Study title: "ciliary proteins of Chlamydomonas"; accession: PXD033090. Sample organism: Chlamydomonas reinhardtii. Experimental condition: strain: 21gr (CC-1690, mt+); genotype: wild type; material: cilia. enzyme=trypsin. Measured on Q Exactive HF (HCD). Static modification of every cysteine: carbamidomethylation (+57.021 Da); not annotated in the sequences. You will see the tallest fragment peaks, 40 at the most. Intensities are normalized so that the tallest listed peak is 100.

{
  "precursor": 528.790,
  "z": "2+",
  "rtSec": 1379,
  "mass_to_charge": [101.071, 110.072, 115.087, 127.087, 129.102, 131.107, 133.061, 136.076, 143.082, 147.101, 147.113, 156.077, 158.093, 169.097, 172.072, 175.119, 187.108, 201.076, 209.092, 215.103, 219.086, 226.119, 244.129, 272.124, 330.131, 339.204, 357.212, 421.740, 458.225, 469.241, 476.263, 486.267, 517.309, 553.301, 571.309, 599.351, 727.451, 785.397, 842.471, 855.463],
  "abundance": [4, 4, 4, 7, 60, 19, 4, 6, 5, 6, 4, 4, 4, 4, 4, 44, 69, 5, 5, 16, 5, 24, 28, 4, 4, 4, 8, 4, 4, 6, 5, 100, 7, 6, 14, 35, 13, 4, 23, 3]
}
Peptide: DVDKLPVDR
Estimated probability: 99%
Modifications: none | Elemental formula: C45H77N13O16 | Theoretical neutral mass: 1055.5611 Da | Precursor neutral mass: 1055.565 Da | Order taken from the database: D1-V2, P6-D8
Ions assigned:
ion	m/z
y1 +R	175.119
y4 +PVD	486.267
y5 +L	599.351
y6 +K	727.451
y7 +D	842.471
y7 2+	421.740
b2 +DV	215.103
b3 +D	330.131
b4 +K	458.225
b5 +L	571.309
y1-NH3	158.093
y4-NH3	469.241
b5-H2O	553.301
a2	187.108
internal DK	244.129
internal DKL	357.212